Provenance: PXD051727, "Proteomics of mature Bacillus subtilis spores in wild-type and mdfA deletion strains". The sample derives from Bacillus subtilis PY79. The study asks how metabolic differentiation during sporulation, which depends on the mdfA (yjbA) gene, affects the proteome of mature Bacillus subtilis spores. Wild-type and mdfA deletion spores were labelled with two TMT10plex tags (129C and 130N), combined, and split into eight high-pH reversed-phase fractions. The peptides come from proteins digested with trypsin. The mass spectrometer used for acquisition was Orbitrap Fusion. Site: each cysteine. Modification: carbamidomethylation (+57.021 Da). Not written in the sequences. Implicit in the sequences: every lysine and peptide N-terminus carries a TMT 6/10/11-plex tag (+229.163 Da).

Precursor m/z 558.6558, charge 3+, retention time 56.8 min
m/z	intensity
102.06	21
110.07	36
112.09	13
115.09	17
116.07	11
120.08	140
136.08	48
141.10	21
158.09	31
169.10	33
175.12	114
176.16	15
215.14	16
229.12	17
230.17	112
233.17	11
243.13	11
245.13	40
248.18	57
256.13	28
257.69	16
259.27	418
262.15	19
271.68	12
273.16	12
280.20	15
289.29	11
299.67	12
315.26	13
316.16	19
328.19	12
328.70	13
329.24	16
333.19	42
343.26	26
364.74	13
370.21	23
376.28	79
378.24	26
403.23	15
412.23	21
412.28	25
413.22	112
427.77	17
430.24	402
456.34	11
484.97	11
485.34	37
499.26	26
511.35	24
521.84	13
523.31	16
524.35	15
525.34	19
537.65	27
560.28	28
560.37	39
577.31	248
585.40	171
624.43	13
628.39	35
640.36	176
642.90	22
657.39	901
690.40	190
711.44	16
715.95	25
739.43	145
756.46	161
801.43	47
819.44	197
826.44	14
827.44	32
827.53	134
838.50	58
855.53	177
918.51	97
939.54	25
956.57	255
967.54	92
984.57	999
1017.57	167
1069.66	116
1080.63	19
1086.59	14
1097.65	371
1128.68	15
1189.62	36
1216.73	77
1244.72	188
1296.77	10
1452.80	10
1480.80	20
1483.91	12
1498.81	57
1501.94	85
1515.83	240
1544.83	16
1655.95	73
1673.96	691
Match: VRGDVVEIFPASR - 99%
Molecular formula: C72[13C]4H125N20[15N]O21
Theoretical neutral mass: 1672.9463 Da
Precursor error: -0.5 ppm
Source protein: UvrABC system protein B (uvrB, P37954)
Taxon: Bacillus subtilis
Order not fixed by the main ion series: none
Fragment matches: immonium E (102.06), immonium R-17 (112.09), immonium F (120.08), int. PA-28 (141.10), y1-17 (158.09), int. PA (169.10), y1 (175.12), int. EI-28 (215.14), int. VE (229.12), whole tag (230.17), int. EI (243.13), y2-17 (245.13), int. PAS (256.13), y2 (262.15), b3(2+) (271.68), y3-17 (316.16), int. VVE (328.19), b1 (329.24), y3 (333.19), y4-18 (412.23), y4-17 (413.22), y4 (430.24), b2 (485.34), b3-18 (524.35), b3-17 (525.34), y5-17 (560.28), y5 (577.31), b4-17 (640.36), b4 (657.39), y6 (690.40), b5-17 (739.43), b5 (756.46), y7-18 (801.43), y7 (819.44), a6 (827.53), b6-17 (838.50), b6 (855.53), y8 (918.51), a7 (956.57), b7-17 (967.54), b7 (984.57), y9 (1017.57), a8 (1069.66), b8-17 (1080.63), b8 (1097.65), y11 (1189.62), a9 (1216.73), b9 (1244.72), prec (1673.96)